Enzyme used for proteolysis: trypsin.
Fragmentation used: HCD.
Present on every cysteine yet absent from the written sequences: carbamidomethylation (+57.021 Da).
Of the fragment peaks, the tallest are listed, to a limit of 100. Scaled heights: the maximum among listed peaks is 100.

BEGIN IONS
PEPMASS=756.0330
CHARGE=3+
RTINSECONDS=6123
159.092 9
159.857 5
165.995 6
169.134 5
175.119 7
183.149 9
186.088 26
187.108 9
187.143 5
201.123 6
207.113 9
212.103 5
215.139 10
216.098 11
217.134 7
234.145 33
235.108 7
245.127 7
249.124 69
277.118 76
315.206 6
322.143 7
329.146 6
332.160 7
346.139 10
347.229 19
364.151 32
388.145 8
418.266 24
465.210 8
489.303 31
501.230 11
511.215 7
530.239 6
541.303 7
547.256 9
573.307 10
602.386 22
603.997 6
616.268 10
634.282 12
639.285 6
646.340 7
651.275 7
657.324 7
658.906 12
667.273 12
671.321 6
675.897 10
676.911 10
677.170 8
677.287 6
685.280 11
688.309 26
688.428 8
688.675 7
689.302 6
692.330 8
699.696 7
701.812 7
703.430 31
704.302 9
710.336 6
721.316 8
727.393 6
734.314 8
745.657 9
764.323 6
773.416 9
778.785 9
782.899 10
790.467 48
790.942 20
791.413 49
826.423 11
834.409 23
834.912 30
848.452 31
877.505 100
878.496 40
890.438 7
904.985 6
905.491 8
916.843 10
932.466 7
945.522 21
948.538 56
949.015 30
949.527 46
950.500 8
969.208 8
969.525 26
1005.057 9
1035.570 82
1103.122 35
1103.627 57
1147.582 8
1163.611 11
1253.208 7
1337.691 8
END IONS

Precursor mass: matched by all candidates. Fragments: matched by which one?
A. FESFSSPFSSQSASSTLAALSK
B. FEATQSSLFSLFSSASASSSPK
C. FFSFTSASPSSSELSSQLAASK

A
Matches among the b and y ions: 18 for A, 1 for B and 3 for C.

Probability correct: 99%
Fragment ions: 187.143 -> internal TL-CO, 201.123 -> y4-NH3++, 207.113 -> internal SF-CO, 215.139 -> internal TL, 216.098 -> internal SQ, 217.134 -> internal PF-CO, 234.145 -> y2, 235.108 -> internal SF, 245.127 -> internal PF, 249.124 -> a2, 277.118 -> b2, 332.160 -> internal SPF, 346.139 -> b3-H2O, 347.229 -> y3, 364.151 -> b3, 418.266 -> y4, 489.303 -> y5, 511.215 -> b4, 573.307 -> y12-H2O++, 602.386 -> y6, 634.282 -> internal PFSSQS, 667.273 -> b6-H2O, 685.280 -> b6, 703.430 -> y7, 764.323 -> b7-H2O, 782.899 -> y16-NH3++, 790.467 -> y8, 791.413 -> y16++, 826.423 -> y17-NH3++, 834.912 -> y17++, 877.505 -> y9, 948.538 -> y10, 1035.570 -> y11, 1163.611 -> y12, 1337.691 -> y14